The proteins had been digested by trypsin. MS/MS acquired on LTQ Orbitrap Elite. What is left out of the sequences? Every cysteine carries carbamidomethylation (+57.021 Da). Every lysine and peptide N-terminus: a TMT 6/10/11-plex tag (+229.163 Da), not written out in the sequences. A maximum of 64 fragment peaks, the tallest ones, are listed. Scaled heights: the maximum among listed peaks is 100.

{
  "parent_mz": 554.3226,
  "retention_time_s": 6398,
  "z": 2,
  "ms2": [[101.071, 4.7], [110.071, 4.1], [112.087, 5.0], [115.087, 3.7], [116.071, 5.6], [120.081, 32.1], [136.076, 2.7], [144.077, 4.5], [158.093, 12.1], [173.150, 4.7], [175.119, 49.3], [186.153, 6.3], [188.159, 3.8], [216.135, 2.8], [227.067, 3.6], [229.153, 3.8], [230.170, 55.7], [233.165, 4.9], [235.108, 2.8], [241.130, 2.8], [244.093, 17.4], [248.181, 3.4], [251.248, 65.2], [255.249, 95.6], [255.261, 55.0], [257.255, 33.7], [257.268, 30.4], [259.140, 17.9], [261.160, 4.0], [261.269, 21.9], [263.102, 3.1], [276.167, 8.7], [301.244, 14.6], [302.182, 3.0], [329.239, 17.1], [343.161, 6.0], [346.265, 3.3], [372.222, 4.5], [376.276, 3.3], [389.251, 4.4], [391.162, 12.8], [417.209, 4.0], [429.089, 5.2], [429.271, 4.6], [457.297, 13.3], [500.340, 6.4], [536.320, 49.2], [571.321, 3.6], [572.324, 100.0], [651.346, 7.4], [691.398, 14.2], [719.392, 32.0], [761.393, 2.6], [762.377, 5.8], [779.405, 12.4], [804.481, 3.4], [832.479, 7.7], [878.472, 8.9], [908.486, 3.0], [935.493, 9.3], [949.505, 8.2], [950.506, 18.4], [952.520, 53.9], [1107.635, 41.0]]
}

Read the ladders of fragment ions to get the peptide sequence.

For the precursor at m/z 554.3226 in charge state 2+, the neutral mass is 1106.631 Da.

y ladder (C-terminus first), start = water + proton (19.018):
y1 175.119: +156.101 = R
y2 276.167: +101.048 = T
y3 389.251: +113.084 = L/I
y4 536.320: +147.069 = F
y5 651.346: +115.026 = D
y6 779.405: +128.059 = Q
Intact peptide (MH+) less the final y ion: 328.23 = V with the terminal +229.16

b ions: N-terminus first, starting mass one proton (1.007):
b1 329.239: +328.232 = V with the terminal +229.16
b2 457.297: +128.058 = Q
b3 572.324: +115.027 = D
b4 719.392: +147.068 = F
b5 832.479: +113.087 = L/I
From the end of the b ladder to the whole peptide (MH+, less water): 257.15 = a gap that fits R + T (order open)

So the match is VQDFLTR, and its mass works out to 1106.629 Da. The steps do not tell L from I, so the letters chosen there are not shown by the ladders.

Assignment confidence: very high, 99%
Assignments:
- 101.071: immonium Q
- 112.087: immonium R-NH3
- 120.081: immonium F
- 158.093: y(1)-NH3
- 175.119: y(1)
- 230.170: intact tag
- 259.140: y(2)-NH3
- 276.167: y(2)
- 301.244: a(1)
- 329.239: b(1)
- 372.222: y(3)-NH3
- 389.251: y(3)
- 391.162: internal QDF
- 457.297: b(2)
- 536.320: y(4)
- 572.324: b(3)
- 651.346: y(5)
- 691.398: a(4)
- 719.392: b(4)
- 761.393: y(6)-H2O
- 762.377: y(6)-NH3
- 779.405: y(6)
- 804.481: a(5)
- 832.479: b(5)
- 1107.635: parent